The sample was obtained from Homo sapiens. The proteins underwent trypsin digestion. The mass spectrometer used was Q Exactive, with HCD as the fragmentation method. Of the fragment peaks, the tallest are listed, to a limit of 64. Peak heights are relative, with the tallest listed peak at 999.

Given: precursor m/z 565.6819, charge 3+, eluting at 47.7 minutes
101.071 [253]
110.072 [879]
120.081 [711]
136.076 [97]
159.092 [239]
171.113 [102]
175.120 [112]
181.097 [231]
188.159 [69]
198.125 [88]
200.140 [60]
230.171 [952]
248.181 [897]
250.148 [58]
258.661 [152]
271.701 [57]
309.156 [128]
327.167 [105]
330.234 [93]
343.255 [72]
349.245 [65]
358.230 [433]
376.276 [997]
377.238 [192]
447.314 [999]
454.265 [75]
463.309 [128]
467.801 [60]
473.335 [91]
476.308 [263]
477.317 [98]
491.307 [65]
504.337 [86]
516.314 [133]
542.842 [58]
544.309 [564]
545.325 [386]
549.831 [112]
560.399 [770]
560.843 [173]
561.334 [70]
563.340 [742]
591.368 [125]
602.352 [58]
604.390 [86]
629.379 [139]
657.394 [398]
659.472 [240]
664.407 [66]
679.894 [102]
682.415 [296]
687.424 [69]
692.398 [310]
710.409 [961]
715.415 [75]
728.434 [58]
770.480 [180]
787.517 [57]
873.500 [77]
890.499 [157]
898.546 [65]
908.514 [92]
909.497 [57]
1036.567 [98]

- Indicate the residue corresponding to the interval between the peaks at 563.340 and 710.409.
  Gap: 147.069 | Match: phenylalanine (F) | Residue mass: 147.068

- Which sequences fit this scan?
  [+229.1629]-FVSFPTQVLAK[+229.1629] - 0.99

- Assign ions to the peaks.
  376.276 (y1) | 447.314 (y2) | 560.399 (y3) | 659.472 (y4) | 330.234 (y4²⁺) | 787.517 (y5) | 377.238 (b1) | 476.308 (b2) | 563.340 (b3) | 710.409 (b4) | 908.514 (b6) | 1036.567 (b7) | 545.325 (b3-H2O) | 692.398 (b4-H2O) | 890.499 (b6-H2O) | 349.245 (a1) | 682.415 (a4) | 309.156 (int(PTQ-H2O)) | 327.167 (int(PTQ)) | 101.071 (imm(Q)) | 120.081 (imm(F)) | 230.171 (cleaved tag)